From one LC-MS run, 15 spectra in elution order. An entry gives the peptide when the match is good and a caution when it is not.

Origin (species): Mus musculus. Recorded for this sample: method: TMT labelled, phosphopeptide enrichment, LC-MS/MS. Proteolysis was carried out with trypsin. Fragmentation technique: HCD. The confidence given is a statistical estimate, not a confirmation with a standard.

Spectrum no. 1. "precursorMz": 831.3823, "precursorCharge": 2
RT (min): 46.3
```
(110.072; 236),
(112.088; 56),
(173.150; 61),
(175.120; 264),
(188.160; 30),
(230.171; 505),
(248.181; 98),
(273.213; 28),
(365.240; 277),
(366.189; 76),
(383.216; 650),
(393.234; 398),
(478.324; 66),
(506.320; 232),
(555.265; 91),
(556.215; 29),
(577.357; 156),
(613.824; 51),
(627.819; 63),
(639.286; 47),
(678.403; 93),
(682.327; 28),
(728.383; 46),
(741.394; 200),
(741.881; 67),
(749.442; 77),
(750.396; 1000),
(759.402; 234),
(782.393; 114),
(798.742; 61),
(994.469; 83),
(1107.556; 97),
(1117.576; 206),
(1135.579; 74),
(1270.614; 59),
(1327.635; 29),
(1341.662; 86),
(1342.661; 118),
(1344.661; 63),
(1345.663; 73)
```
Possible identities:
1) [TMT6plex]-YLATAS[Phospho]TM[Oxidation]DHAR: toss-up, 60%
2) [TMT6plex]-YLATAST[Phospho]M[Oxidation]DHAR: toss-up, 40%
The site of the modification is ambiguous.
Explained peaks for the leading candidate: {"175.120": "y1", "383.216": "y3", "393.234": "b1", "506.320": "b2", "577.357": "b3", "678.403": "b4", "749.442": "b5", "366.189": "y3-NH3", "682.327": "y6-CH4SO", "365.240": "a1", "478.324": "a2", "782.393": "precursor-H3PO4++", "110.072": "H immonium", "112.088": "R-NH3 immonium", "230.171": "cleaved tag"}

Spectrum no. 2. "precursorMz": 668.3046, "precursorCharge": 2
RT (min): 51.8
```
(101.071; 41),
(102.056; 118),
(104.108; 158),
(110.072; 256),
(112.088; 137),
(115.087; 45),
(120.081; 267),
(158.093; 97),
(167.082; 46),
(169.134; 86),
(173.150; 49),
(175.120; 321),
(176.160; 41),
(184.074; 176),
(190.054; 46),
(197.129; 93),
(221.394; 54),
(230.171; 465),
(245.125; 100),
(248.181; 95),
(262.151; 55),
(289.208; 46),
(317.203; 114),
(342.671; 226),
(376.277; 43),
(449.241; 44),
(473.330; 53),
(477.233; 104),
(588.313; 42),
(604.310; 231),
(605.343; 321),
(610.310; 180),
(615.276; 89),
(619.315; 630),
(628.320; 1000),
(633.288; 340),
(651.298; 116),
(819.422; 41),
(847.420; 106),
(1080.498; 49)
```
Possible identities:
1) [TMT6plex]-SC[Carbamidomethyl]SS[Phospho]PVFSR: very likely, 85%
2) [TMT6plex]-SC[Carbamidomethyl]S[Phospho]SPVFSR: long shot, 15%
The site of the modification is ambiguous.
Explained peaks for the leading candidate: {"175.120": "y1", "262.151": "y2", "605.343": "y5", "317.203": "b1", "477.233": "b2", "158.093": "y1-NH3", "245.125": "y2-NH3", "588.313": "y5-NH3", "633.288": "b4-H3PO4", "289.208": "a1", "449.241": "a2", "619.315": "precursor-H3PO4++", "112.088": "R-NH3 immonium", "120.081": "F immonium", "230.171": "cleaved tag"}

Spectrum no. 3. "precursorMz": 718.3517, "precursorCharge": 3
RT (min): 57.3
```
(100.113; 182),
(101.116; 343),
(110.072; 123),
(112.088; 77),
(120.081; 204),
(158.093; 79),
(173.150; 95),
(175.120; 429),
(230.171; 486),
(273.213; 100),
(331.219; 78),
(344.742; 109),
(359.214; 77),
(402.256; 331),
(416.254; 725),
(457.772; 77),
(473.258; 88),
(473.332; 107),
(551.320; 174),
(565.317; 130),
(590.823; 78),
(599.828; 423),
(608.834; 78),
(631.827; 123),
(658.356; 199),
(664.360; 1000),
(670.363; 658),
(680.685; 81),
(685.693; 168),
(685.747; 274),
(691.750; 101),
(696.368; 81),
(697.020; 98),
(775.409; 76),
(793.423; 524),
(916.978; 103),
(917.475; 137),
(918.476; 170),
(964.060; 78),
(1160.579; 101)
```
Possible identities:
1) [TMT6plex]-EK[TMT6plex]DM[Oxidation]SQS[Phospho]PTSSFVR: very likely, 85%
Explained peaks: {"175.120": "y1", "696.368": "y6", "793.423": "y7", "359.214": "b1", "416.254": "b3++", "158.093": "y1-NH3", "775.409": "y7-H2O", "631.827": "b7-H3PO4++", "331.219": "a1", "685.693": "precursor-H3PO4+++", "697.020": "precursor-CH4SO+++", "112.088": "R-NH3 immonium", "120.081": "F immonium", "230.171": "cleaved tag"}

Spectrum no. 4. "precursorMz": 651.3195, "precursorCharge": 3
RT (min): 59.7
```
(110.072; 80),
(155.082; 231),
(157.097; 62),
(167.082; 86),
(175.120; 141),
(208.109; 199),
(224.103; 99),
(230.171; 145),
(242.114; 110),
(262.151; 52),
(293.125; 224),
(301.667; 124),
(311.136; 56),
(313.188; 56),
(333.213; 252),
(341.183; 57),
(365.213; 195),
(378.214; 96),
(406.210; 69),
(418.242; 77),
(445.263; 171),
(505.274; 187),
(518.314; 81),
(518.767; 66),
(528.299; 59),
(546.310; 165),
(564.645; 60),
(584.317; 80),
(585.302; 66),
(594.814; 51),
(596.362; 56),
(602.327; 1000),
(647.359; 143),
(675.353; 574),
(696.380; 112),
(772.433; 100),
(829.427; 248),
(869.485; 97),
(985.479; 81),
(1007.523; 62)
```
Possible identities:
1) [TMT6plex]-SQTEPGSS[Phospho]PGIPSGVSR: very likely, 85%
2) [TMT6plex]-SQTEPGS[Phospho]SPGIPSGVSR: long shot, 15%
The site of the modification is ambiguous.
Explained peaks for the leading candidate: {"175.120": "y1", "262.151": "y2", "418.242": "y4", "505.274": "y5", "602.327": "y6", "301.667": "y6++", "772.433": "y8", "869.485": "y9", "445.263": "b2", "546.310": "b3", "675.353": "b4", "829.427": "b6", "584.317": "y6-H2O", "585.302": "y6-NH3", "528.299": "b3-H2O", "985.479": "b8-H3PO4", "518.314": "a3", "647.359": "a4", "155.082": "internal PG", "157.097": "internal GV", "224.103": "internal PGS-H2O", "242.114": "internal PGS", "341.183": "internal PSGV", "230.171": "cleaved tag"}

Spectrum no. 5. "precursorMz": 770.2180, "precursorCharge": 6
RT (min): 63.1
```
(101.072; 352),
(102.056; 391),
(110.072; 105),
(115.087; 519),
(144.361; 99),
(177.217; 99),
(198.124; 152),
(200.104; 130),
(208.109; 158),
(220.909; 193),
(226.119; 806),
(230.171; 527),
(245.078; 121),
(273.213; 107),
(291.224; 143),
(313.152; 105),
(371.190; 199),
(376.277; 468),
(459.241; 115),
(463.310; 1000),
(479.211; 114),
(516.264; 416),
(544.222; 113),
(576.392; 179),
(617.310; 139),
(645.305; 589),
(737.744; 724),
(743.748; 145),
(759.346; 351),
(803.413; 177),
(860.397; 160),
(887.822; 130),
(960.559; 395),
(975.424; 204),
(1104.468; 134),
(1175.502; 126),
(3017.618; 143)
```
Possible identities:
1) [TMT6plex]-DGGGENTDEAQPQPQSQS[Phospho]PSSNK[TMT6plex]RPSNSTPPPTQLSK[TMT6plex]: long shot, 20%
2) [TMT6plex]-DGGGENTDEAQPQPQSQSPSSNK[TMT6plex]RPSNST[Phospho]PPPTQLSK[TMT6plex]: long shot, 20%
3) [TMT6plex]-DGGGENTDEAQPQPQSQSPSSNK[TMT6plex]RPSNSTPPPT[Phospho]QLSK[TMT6plex]: long shot, 15%
4) [TMT6plex]-DGGGENTDEAQPQPQSQSPSSNK[TMT6plex]RPSNS[Phospho]TPPPTQLSK[TMT6plex]: long shot, 5%
The site of the modification is ambiguous.
Explained peaks for the leading candidate: {"376.277": "y1", "463.310": "y2", "576.392": "y3", "459.241": "b3", "516.264": "b4", "645.305": "b5", "759.346": "b6", "860.397": "b7", "975.424": "b8", "1104.468": "b9", "1175.502": "b10", "617.310": "a5", "313.152": "internal PQS", "101.072": "Q immonium", "102.056": "E immonium", "230.171": "cleaved tag"}

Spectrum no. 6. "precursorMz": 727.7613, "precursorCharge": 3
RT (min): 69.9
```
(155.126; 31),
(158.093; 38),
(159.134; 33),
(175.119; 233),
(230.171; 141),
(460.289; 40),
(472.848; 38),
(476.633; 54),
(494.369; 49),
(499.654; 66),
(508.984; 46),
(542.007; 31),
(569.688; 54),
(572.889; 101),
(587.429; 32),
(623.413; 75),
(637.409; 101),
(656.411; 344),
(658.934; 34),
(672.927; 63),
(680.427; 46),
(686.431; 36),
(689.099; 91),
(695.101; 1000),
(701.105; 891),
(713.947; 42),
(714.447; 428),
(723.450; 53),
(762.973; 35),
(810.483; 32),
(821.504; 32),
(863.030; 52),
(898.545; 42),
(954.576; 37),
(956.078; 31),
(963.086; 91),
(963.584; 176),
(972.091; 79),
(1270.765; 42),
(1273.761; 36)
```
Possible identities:
1) [TMT6plex]-K[TMT6plex]K[TMT6plex]AEEAT[Phospho]PVTALR: near certain, 99%
Explained peaks: {"175.119": "y1", "460.289": "y4", "656.411": "y6", "587.429": "b1", "472.848": "b2++", "572.889": "b4++", "637.409": "b5++", "672.927": "b6++", "158.093": "y1-NH3", "810.483": "y8-H3PO4", "714.447": "b7-H3PO4++", "762.973": "b8-H3PO4++", "863.030": "b10-H3PO4++", "898.545": "b11-H3PO4++", "695.101": "precursor-H3PO4+++", "230.171": "cleaved tag"}

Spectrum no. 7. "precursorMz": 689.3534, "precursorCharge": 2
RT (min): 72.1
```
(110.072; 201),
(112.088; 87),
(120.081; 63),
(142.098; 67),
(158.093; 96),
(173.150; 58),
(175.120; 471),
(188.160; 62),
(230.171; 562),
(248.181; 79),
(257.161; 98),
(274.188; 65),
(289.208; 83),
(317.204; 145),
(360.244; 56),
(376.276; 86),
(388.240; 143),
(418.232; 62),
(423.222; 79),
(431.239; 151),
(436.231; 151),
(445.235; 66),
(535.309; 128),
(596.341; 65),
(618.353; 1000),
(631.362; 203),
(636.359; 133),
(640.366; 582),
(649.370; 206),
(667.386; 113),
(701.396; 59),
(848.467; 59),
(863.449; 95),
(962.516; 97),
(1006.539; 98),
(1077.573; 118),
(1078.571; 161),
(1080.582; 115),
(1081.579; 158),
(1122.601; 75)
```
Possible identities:
1) [TMT6plex]-SAFTTS[Phospho]TVVR: toss-up, 60%
2) [TMT6plex]-SAFTTST[Phospho]VVR: long shot, 15%
3) [TMT6plex]-SAFTT[Phospho]STVVR: long shot, 15%
The site of the modification is ambiguous.
Explained peaks for the leading candidate: {"175.120": "y1", "274.188": "y2", "317.204": "b1", "388.240": "b2", "535.309": "b3", "636.359": "b4", "158.093": "y1-NH3", "257.161": "y2-NH3", "618.353": "b4-H2O", "1006.539": "b8-H3PO4", "289.208": "a1", "360.244": "a2", "640.366": "precursor-H3PO4++", "112.088": "R-NH3 immonium", "120.081": "F immonium", "230.171": "cleaved tag"}

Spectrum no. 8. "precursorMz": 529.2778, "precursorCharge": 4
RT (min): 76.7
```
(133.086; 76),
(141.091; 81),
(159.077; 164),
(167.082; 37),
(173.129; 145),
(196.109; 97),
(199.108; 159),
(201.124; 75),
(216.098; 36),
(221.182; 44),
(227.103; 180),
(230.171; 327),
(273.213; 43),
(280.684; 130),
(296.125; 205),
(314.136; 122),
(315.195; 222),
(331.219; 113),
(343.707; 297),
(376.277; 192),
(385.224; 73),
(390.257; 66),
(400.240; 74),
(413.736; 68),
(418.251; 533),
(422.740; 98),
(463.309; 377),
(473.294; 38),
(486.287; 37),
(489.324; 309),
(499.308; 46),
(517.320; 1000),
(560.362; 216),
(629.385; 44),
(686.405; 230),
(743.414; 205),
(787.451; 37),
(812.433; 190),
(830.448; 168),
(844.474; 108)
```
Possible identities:
1) [TMT6plex]-TSVPESIASAGTGS[Phospho]PSK[TMT6plex]: near certain, 99%
Explained peaks: {"376.277": "y1", "463.309": "y2", "560.362": "y3", "280.684": "y3++", "331.219": "b1", "418.251": "b2", "517.320": "b3", "743.414": "b5", "830.448": "b6", "629.385": "y4-H3PO4", "315.195": "y4-H3PO4++", "686.405": "y5-H3PO4", "343.707": "y5-H3PO4++", "787.451": "y6-H3PO4", "844.474": "y7-H3PO4", "422.740": "y7-H3PO4++", "400.240": "b2-H2O", "499.308": "b3-H2O", "812.433": "b6-H2O", "390.257": "a2", "489.324": "a3", "159.077": "internal AS", "173.129": "internal SI-CO", "199.108": "internal PE-CO", "201.124": "internal SI", "216.098": "internal SAG", "227.103": "internal PE", "296.125": "internal PES-H2O", "314.136": "internal PES", "230.171": "cleaved tag"}

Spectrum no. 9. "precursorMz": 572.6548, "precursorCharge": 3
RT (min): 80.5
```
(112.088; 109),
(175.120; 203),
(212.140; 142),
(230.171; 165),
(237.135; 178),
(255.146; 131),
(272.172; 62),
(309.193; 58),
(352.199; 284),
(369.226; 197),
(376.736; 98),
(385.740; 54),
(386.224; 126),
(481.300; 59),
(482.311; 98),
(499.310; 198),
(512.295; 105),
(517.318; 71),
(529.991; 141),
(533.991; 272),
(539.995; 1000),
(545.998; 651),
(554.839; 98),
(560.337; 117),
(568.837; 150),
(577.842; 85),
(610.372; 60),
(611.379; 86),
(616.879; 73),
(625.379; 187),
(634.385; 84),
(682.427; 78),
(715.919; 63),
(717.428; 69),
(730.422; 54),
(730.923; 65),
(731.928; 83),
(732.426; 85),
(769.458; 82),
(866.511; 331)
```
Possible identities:
1) [TMT6plex]-SS[Phospho]LPRPSSILPPR: toss-up, 50%
2) [TMT6plex]-S[Phospho]SLPRPSSILPPR: toss-up, 45%
The site of the modification is ambiguous.
Explained peaks for the leading candidate: {"175.120": "y1", "272.172": "y2", "369.226": "y3", "482.311": "y4", "682.427": "y6", "769.458": "y7", "866.511": "y8", "560.337": "y10++", "616.879": "y11++", "255.146": "y2-NH3", "352.199": "y3-NH3", "386.224": "b2-H3PO4", "499.310": "b3-H3PO4", "376.736": "b5-H3PO4++", "512.295": "b8-H3PO4++", "568.837": "b9-H3PO4++", "625.379": "b10-H3PO4++", "539.995": "precursor-H3PO4+++", "112.088": "R-NH3 immonium", "230.171": "cleaved tag"}

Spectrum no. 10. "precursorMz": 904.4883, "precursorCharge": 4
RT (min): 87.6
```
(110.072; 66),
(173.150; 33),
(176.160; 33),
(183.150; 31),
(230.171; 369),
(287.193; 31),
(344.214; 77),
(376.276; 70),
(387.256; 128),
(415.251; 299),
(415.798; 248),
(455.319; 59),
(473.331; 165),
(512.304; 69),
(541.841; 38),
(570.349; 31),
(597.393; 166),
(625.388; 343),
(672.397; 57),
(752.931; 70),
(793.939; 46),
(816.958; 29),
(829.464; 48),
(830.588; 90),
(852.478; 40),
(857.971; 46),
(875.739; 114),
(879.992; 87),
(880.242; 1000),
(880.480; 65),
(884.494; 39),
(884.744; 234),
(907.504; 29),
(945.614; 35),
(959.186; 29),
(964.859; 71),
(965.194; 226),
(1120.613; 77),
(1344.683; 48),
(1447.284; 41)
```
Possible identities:
1) [TMT6plex]-GGAPLPPS[Phospho]GSK[TMT6plex]DQAVGAGGEFGGHDK[TMT6plex]PK[TMT6plex]: toss-up, 50%
2) [TMT6plex]-GGAPLPPSGS[Phospho]K[TMT6plex]DQAVGAGGEFGGHDK[TMT6plex]PK[TMT6plex]: toss-up, 50%
The site of the modification is ambiguous.
Explained peaks for the leading candidate: {"376.276": "y1", "473.331": "y2", "830.588": "y3", "415.798": "y3++", "945.614": "y4", "541.841": "y5++", "570.349": "y6++", "672.397": "y8++", "793.939": "y11++", "829.464": "y12++", "857.971": "y13++", "907.504": "y14++", "287.193": "b1", "344.214": "b2", "415.251": "b3", "512.304": "b4", "625.388": "b5", "455.319": "y2-H2O", "752.931": "b12-H3PO4++", "816.958": "b13-H3PO4++", "852.478": "b14-H3PO4++", "387.256": "a3", "597.393": "a5", "879.992": "precursor-H3PO4++++", "110.072": "H immonium", "230.171": "cleaved tag"}

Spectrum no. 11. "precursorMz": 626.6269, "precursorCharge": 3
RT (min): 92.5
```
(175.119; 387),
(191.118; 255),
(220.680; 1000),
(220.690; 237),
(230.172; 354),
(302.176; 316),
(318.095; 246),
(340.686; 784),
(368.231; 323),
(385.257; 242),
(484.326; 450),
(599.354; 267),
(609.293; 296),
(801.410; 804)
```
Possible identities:
1) [TMT6plex]-M[Oxidation]YS[Phospho]VDGVSDDVPIR: very likely, 85%
Explained peaks: {"175.119": "y1", "385.257": "y3", "484.326": "y4", "599.354": "y5", "801.410": "y7", "368.231": "y3-NH3", "609.293": "b3-H3PO4", "318.095": "internal SDD", "230.172": "cleaved tag"}

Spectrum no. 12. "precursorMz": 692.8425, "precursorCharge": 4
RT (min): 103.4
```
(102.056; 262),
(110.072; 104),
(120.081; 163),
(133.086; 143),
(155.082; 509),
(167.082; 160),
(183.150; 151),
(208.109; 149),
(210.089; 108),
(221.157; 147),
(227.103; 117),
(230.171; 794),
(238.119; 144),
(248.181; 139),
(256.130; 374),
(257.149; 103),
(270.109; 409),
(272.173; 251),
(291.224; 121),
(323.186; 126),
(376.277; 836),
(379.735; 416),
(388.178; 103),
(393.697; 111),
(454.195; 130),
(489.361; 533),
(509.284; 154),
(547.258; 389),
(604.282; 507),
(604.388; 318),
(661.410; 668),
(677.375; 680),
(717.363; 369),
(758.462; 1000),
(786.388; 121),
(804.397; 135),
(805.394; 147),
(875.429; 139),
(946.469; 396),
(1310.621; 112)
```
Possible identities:
1) [TMT6plex]-SDDGLSAASS[Phospho]PEPGTSELPGDLK[TMT6plex]: likely, 75%
2) [TMT6plex]-SDDGLSAASSPEPGTS[Phospho]ELPGDLK[TMT6plex]: long shot, 10%
3) [TMT6plex]-SDDGLSAAS[Phospho]SPEPGTSELPGDLK[TMT6plex]: long shot, 5%
4) [TMT6plex]-SDDGLSAASSPEPGT[Phospho]SELPGDLK[TMT6plex]: long shot, 5%
The site of the modification is ambiguous.
Explained peaks for the leading candidate: {"376.277": "y1", "489.361": "y2", "604.388": "y3", "661.410": "y4", "758.462": "y5", "379.735": "y5++", "547.258": "b3", "604.282": "b4", "717.363": "b5", "804.397": "b6", "875.429": "b7", "946.469": "b8", "786.388": "b6-H2O", "155.082": "internal PG", "227.103": "internal PE", "238.119": "internal PGT-H2O", "256.130": "internal PGT", "270.109": "internal PGD", "102.056": "E immonium", "230.171": "cleaved tag"}

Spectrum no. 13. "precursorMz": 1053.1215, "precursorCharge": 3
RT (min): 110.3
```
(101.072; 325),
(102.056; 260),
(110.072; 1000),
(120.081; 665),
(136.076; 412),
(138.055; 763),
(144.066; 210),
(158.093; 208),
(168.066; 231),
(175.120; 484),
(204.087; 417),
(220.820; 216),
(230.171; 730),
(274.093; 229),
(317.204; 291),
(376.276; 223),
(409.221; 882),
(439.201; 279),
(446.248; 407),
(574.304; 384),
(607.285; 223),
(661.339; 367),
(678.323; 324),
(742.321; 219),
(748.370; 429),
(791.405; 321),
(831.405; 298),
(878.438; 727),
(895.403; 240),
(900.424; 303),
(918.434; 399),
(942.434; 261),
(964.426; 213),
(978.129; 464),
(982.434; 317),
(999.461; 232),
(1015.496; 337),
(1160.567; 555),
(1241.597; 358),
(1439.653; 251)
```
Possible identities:
1) [TMT6plex]-SEQSSM[Oxidation]SIEFGQES[Phospho]PEHSLAM[Oxidation]DFSR: likely, 80%
Explained peaks: {"175.120": "y1", "409.221": "y3", "742.321": "y6", "942.434": "y8", "317.204": "b1", "446.248": "b2", "574.304": "b3", "661.339": "b4", "748.370": "b5", "895.403": "b6", "982.434": "b7", "158.093": "y1-NH3", "607.285": "y5-CH4SO", "678.323": "y6-CH4SO", "791.405": "y7-CH4SO", "878.438": "y8-CH4SO", "1015.496": "y9-CH4SO", "1241.597": "y11-CH4SO", "831.405": "b6-CH4SO", "918.434": "b7-CH4SO", "964.426": "b7-H2O", "1160.567": "b9-CH4SO", "101.072": "Q immonium", "102.056": "E immonium", "110.072": "H immonium", "120.081": "F immonium", "230.171": "cleaved tag"}

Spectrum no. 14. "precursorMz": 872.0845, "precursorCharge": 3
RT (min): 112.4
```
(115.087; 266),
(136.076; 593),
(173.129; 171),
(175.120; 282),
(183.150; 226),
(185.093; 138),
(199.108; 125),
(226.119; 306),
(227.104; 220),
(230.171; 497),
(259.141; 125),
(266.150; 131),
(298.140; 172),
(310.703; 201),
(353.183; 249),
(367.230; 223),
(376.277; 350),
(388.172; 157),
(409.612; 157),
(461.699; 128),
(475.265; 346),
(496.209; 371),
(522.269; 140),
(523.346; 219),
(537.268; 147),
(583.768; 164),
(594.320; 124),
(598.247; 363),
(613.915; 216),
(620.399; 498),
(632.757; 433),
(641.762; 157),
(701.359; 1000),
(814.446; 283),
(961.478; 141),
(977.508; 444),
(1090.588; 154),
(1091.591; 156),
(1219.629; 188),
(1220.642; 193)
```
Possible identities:
1) [TMT6plex]-HSS[Phospho]ATESADSIEIYIPEAQTR: toss-up, 40%
2) [TMT6plex]-HS[Phospho]SATESADSIEIYIPEAQTR: toss-up, 40%
3) [TMT6plex]-HSSAT[Phospho]ESADSIEIYIPEAQTR: long shot, 15%
The site of the modification is ambiguous.
Explained peaks for the leading candidate: {"175.120": "y1", "475.265": "y4", "701.359": "y6", "814.446": "y7", "977.508": "y8", "1090.588": "y9", "1219.629": "y10", "367.230": "b1", "461.699": "b6++", "598.247": "b9++", "641.762": "b10++", "259.141": "y2-NH3", "594.320": "b4-H3PO4", "388.172": "b5-H2O++", "496.209": "b7-H2O++", "632.757": "b10-H2O++", "199.108": "internal PE-CO", "227.104": "internal PE", "298.140": "internal PEA", "136.076": "Y immonium", "230.171": "cleaved tag", "1091.591": "y9 iso1", "1220.642": "y10 iso1"}

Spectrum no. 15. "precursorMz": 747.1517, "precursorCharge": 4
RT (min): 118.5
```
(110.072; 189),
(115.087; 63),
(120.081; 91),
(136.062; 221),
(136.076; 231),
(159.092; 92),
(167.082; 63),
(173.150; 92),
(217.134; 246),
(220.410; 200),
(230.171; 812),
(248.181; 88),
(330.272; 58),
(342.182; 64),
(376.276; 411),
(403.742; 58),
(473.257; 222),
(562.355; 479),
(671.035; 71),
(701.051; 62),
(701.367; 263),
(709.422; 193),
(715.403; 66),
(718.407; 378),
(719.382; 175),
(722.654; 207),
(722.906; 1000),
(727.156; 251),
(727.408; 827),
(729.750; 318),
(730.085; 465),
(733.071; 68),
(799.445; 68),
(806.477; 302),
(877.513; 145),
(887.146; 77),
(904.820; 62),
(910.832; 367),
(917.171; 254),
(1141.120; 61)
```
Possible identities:
1) [TMT6plex]-SS[Phospho]SLDALGPARK[TMT6plex]EEEAPFWK[TMT6plex]: long shot, 35%
2) [TMT6plex]-SSS[Phospho]LDALGPARK[TMT6plex]EEEAPFWK[TMT6plex]: long shot, 30%
3) [TMT6plex]-S[Phospho]SSLDALGPARK[TMT6plex]EEEAPFWK[TMT6plex]: long shot, 25%
The site of the modification is ambiguous.
Explained peaks for the leading candidate: {"376.276": "y1", "562.355": "y2", "709.422": "y3", "806.477": "y4", "403.742": "y4++", "877.513": "y5", "729.750": "y15+++", "473.257": "b3-H3PO4", "701.367": "b5-H3PO4", "722.654": "precursor-H3PO4++++", "120.081": "F immonium", "159.092": "W immonium", "230.171": "cleaved tag", "730.085": "y15+++ iso1"}